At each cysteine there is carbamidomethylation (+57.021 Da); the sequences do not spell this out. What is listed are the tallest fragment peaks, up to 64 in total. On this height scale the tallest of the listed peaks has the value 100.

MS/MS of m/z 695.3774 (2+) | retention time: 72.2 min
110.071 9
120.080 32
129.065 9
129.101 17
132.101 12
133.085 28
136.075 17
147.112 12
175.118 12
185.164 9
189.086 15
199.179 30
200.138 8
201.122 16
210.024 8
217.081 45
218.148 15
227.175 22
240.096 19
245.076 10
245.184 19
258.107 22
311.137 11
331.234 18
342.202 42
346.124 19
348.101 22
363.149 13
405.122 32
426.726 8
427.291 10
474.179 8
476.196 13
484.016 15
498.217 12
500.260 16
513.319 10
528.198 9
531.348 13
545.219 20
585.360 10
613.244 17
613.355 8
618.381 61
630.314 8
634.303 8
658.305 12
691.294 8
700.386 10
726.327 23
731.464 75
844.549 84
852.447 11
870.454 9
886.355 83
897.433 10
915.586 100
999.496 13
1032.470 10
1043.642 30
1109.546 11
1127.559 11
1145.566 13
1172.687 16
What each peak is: 132.101 = y1+; 199.179 = a2+; 227.175 = b2+; 245.184 = y2+; 342.202 = b3+; 585.360 = a6+; 613.355 = b6+; 700.386 = b7+; 870.454 = b9-H2O+; 999.496 = b10-H2O+; 1127.559 = b11-H2O+; 1145.566 = b11+
Proposed peptide: LLDISASSTEQIL
Reliability: 90%
Mods: none
Calculated monoisotopic mass: 1388.7399 Da
Precursor error: +0.3 ppm
Bonds covered: 6 of 12
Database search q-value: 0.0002
Taxon: Homo sapiens
Measured neutral mass: 1388.740 Da

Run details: The specimen is from Homo sapiens. Experimental condition: material: cultured cells; health: non-small cell lung cancer; strain: VMRC-LCD; extract: tryptic peptides, SCX-StageTip fractionated. Proteolysis was carried out with trypsin. The spectra were recorded on Orbitrap Fusion Lumos.